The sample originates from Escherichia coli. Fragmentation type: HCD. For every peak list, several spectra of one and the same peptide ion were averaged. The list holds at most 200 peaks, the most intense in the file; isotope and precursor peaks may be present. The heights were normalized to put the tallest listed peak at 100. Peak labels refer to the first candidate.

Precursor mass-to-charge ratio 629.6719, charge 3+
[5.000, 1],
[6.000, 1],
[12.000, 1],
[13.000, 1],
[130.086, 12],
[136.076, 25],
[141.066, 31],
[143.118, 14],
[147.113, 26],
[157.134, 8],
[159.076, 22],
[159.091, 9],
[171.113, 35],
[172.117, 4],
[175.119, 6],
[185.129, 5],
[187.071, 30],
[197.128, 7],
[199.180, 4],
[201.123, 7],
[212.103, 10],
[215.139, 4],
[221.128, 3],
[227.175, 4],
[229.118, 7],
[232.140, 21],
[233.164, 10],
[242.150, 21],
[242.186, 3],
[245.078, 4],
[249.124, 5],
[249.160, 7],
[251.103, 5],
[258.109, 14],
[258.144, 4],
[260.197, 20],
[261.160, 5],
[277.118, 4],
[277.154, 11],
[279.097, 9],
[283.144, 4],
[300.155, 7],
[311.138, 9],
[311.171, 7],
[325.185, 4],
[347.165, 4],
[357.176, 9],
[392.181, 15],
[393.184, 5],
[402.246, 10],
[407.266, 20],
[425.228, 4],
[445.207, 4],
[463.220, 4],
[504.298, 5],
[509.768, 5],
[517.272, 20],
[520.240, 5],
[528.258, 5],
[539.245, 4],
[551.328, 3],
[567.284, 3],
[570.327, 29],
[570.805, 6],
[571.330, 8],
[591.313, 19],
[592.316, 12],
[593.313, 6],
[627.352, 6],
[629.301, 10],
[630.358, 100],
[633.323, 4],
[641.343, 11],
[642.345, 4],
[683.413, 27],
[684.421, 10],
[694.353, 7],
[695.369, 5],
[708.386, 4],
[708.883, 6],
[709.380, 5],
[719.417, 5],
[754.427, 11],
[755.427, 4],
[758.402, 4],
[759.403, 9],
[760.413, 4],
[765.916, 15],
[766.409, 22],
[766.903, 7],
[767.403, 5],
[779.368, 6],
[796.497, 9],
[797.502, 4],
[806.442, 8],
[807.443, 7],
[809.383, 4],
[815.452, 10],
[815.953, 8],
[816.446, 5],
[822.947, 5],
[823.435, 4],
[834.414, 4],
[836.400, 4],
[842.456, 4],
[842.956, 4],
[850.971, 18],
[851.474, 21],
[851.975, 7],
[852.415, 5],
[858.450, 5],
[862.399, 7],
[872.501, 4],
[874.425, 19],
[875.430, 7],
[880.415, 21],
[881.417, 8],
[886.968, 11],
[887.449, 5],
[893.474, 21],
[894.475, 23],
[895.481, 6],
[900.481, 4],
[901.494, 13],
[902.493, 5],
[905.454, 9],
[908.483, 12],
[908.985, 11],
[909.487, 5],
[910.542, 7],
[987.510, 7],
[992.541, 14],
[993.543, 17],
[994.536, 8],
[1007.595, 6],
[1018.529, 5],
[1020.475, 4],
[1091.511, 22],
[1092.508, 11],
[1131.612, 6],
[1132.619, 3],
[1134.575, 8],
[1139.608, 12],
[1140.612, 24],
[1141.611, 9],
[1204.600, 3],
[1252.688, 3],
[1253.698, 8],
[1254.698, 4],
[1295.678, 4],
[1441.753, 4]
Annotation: 147.113: y1 | 260.197: y2 | 407.266: y3 | 570.327: y4 | 683.413: y5 | 796.497: y6 | 910.542: y7 | 1007.595: y8 | 504.298: y8²⁺ | 765.916: y12²⁺ | 815.452: y13²⁺ | 850.971: y14²⁺ | 908.483: y15²⁺ | 187.071: b2 | 258.109: b3 | 357.176: b4 | 779.368: b7 | 880.415: b8 | 1091.511: b10 | 1204.600: b11 | 130.086: y1-NH3 | 242.186: y2-H2O | 277.154: y4-NH3²⁺ | 806.442: y13-H2O²⁺ | 842.456: y14-NH3²⁺ | 862.399: b8-H2O | 159.076: a2 | 852.415: a8 | 325.185: internal-PNI | 136.076: immonium Y | 571.330: y4+i | 684.421: y5+i | 766.409: y12²⁺+i | 766.903: y12²⁺+2i | 767.403: y12²⁺+3i | 797.502: y6+i | 815.953: y13²⁺+i | 816.446: y13²⁺+2i | 842.956: y14-NH3²⁺+i | 851.474: y14²⁺+i | 851.975: y14²⁺+2i | 881.417: b8+i | 908.985: y15²⁺+i | 909.487: y15²⁺+2i | 1092.508: b10+i
Candidate: ADAVLH[Carbamidomethyl]DTPNILYFIK
ID confidence: 0.85
Next best: ADAVLHD[Carbamidomethyl]TPNILYFIK, probability 0.10
The doubt is over which residue is modified.
PTMs: carbamidomethylation on H6 | Chemical formula: C88H135N21O25 | Cleavages seen: 13 of 15 | From protein: Glutamine-binding periplasmic protein (glnH, P0AEQ3) | Residues: 173-188